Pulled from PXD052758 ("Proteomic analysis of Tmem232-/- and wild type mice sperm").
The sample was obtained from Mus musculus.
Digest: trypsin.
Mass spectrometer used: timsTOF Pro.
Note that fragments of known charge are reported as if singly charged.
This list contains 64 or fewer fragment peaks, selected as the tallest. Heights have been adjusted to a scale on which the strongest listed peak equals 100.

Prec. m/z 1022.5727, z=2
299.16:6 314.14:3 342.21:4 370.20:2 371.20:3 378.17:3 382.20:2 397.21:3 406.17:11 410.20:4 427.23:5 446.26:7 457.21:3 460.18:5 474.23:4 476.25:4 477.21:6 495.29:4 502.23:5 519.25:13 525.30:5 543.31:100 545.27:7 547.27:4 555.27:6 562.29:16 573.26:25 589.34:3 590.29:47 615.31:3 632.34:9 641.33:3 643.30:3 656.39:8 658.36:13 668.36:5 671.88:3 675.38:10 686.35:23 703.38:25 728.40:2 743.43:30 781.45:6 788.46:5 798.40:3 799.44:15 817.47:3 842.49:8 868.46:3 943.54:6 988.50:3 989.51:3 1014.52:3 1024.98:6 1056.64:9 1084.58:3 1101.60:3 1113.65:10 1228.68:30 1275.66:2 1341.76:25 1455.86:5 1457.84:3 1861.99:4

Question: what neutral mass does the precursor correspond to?
The expression (m/z − 1.00728) × 2 evaluates to 2043.131 Da.

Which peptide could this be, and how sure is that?
ALNAGYILN(deam)GLTVSIPGLEK
Match probability: 99%

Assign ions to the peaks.
543.31 y5, 590.29 b6, 743.43 y7, 1228.68 y12, 703.38 b7, 1341.76 y13, 573.26 b6-NH3, 686.35 b7-NH3, 562.29 a6, 799.44 b8-NH3, 406.17 internal NAGY, 675.38 a7, 1113.65 y11, 1056.64 y10, 656.39 y6, 842.49 y8, 446.26 y4, 943.54 y9, 427.23 b5, 525.30 y5-H2O, 410.20 b5-NH3, 989.51 b10 M+1, 1101.60 b11, 1084.58 b11-NH3, 988.50 b10, 370.20 b4

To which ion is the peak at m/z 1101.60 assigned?
m/z 1101.60, ion b11, the first 11 residues (ALNAGYILNGL), charge 1+.

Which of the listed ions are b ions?
b4, b5, b6, b7, b10 and b11.